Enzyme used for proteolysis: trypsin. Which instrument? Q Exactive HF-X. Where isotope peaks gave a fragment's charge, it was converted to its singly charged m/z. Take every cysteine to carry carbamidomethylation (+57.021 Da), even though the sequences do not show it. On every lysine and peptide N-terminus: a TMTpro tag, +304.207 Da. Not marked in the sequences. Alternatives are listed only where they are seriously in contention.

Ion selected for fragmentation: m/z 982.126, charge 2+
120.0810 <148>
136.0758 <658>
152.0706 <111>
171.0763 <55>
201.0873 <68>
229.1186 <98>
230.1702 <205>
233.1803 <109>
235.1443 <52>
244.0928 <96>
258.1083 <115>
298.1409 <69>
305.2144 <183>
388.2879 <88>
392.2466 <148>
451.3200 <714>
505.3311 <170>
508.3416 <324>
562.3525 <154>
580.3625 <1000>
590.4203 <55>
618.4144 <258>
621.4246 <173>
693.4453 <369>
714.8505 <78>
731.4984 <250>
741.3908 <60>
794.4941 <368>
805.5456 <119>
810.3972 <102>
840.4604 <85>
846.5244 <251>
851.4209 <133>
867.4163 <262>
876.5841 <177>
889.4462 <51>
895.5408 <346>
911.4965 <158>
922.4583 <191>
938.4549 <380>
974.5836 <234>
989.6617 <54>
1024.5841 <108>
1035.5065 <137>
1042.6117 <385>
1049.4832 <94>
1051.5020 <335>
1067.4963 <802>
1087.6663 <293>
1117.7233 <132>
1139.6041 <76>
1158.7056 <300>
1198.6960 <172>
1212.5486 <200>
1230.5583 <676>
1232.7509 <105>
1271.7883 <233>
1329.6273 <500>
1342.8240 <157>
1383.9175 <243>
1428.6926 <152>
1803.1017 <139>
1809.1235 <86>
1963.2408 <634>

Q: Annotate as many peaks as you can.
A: 305.2144 (cleaved tag), 392.2466 (b1), 451.3200 (y1), 505.3311 (b2), 508.3416 (y2), 590.4203 (a3), 618.4144 (b3), 621.4246 (y3), 731.4984 (b4), 805.5456 (y5), 846.5244 (b5), 876.5841 (y6), 974.5836 (b6), 989.6617 (y7), 1087.6663 (b7), 1117.7233 (y8), 1158.7056 (b8), 1232.7509 (y9), 1271.7883 (b9), 1342.8240 (b10), 1963.2408 (p)

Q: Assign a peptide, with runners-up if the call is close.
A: SLLIDQLALAIGK - 99%

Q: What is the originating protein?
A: Elongation factor Ts, mitochondrial (TSFM, A0A9F2REG5), residues 169 to 181.

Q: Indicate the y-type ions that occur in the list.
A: y1, y2, y3, y5, y6, y7, y8 and y9.

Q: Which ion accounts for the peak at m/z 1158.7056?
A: m/z 1158.7056 = b8; the first 8 residues (SLLIDQLA), charge 1+.